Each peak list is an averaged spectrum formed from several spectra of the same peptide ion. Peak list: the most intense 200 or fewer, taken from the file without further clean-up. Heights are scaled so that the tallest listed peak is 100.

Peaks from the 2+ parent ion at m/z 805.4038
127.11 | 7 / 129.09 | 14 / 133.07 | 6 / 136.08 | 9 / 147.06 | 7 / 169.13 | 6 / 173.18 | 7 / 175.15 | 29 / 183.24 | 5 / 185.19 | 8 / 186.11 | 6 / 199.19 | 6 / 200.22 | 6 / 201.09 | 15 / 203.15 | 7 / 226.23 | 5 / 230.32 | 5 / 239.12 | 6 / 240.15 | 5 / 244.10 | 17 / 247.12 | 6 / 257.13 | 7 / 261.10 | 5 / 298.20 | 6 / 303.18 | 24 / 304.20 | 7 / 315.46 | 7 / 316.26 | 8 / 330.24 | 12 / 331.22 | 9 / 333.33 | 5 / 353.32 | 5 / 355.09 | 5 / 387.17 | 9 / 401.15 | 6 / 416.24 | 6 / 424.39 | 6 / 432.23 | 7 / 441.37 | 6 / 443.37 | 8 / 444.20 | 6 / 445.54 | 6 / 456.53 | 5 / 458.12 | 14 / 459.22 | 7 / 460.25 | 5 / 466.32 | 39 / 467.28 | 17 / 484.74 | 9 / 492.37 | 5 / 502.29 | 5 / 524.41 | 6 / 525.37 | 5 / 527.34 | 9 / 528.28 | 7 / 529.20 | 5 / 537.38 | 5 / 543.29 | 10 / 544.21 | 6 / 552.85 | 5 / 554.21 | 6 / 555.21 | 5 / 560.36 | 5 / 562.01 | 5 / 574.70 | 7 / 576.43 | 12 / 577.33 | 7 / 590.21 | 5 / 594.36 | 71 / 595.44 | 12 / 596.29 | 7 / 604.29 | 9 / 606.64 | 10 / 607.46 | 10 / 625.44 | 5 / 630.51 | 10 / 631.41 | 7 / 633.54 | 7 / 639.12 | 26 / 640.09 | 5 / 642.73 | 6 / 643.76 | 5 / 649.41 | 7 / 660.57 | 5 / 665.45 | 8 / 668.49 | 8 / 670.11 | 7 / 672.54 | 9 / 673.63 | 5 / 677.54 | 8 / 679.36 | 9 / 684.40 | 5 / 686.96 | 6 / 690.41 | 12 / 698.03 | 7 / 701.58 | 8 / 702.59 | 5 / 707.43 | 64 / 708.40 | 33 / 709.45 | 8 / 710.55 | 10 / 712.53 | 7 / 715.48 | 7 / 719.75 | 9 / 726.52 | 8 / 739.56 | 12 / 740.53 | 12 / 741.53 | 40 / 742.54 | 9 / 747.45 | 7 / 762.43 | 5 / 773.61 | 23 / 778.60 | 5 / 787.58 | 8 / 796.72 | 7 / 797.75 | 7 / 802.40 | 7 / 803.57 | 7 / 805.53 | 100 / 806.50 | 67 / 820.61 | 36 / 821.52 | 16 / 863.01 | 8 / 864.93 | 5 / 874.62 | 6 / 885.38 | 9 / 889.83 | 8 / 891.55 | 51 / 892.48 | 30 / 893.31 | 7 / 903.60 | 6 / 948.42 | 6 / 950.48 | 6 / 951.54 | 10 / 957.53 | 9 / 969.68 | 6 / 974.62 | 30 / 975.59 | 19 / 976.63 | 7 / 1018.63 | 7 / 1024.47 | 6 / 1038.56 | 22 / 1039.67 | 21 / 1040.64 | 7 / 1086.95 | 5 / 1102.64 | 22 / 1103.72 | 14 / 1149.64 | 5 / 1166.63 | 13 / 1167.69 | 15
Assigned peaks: {"175.15": "y1", "303.18": "y2", "466.32": "y3", "594.36": "y4", "707.43": "y5", "820.61": "y6", "891.55": "y7", "1038.56": "y8", "1166.63": "y9", "201.09": "b2", "316.26": "b3", "444.20": "b4", "903.60": "b8", "690.41": "y5-NH3", "1149.64": "y9-NH3", "183.24": "b2-H2O", "298.20": "b3-H2O", "554.21": "b5-H2O", "173.18": "a2", "416.24": "a4", "762.43": "a7", "796.72": "prec-H2O++", "136.08": "immonium Y", "467.28": "y3 isotope", "595.44": "y4 isotope", "708.40": "y5 isotope", "821.52": "y6 isotope", "892.48": "y7 isotope"}
Peptide call: LSDQQM[Oxidation]ALLQYQR (confident)
Mods: oxidation on M6
Theoretical neutral mass: 1608.7930 Da

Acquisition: Sampled organism(s): Zea mays. The technique used to fragment the peptides was HCD. Low-resolution MS/MS; allow 0.5 m/z on fragment masses.